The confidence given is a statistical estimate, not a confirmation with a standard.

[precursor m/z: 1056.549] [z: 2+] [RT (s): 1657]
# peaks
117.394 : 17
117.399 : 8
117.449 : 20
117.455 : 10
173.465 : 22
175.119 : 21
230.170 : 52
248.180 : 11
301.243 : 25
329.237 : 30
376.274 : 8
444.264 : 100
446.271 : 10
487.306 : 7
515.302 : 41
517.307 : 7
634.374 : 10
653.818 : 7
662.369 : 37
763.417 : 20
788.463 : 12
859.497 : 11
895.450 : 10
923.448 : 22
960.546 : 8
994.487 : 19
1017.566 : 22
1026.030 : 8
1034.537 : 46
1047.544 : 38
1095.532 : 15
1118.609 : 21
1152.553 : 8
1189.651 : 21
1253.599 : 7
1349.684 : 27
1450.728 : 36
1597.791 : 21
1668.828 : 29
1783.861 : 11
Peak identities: 175.119 = y1, 446.271 = y4, 517.307 = y5, 788.463 = y8, 859.497 = y9, 960.546 = y10, 1017.566 = y11, 1118.609 = y12, 1189.651 = y13, 1349.684 = y14, 1450.728 = y15, 1597.791 = y16, 1668.828 = y17, 1783.861 = y18, 329.237 = b1, 444.264 = b2, 515.302 = b3, 662.369 = b4, 763.417 = b5, 923.448 = b6, 994.487 = b7, 1095.532 = b8, 1152.553 = b9, 1253.599 = b10, 301.243 = a1, 487.306 = a3, 634.374 = a4, 895.450 = a6, 1047.544 = p-H2O 2+, 230.170 = cleaved tag
Assignment: [TMT6plex]-VDAFTC[Carbamidomethyl]ATGTAGTLAGITR
Certainty: secure, 99%
Mods: a TMT 6/10/11-plex tag on the N-terminus and carbamidomethylation on C6; Bonds covered: 14 of 18; Protein match: Cysteine synthase 1 (CTHT_0069910, G0SHG2); Residues: 206-224; Taxon: Chaetomium thermophilum; Observed mass: 2111.083 Da; Order taken from the database: G12-L14, G16-T18

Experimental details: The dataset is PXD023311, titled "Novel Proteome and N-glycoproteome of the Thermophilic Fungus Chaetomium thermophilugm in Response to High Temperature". This sample is of Thermochaetoides thermophila origin. The sample: strain: CGMCC 3.17990; material: mycelium; medium: CCM medium; time: 3 days growth; temperature: 30, 50 and 55 °C mixed in one TMT set; fraction: 4. Protein cleavage by trypsin. The spectra come from Q Exactive Plus, and fragmentation was by HCD.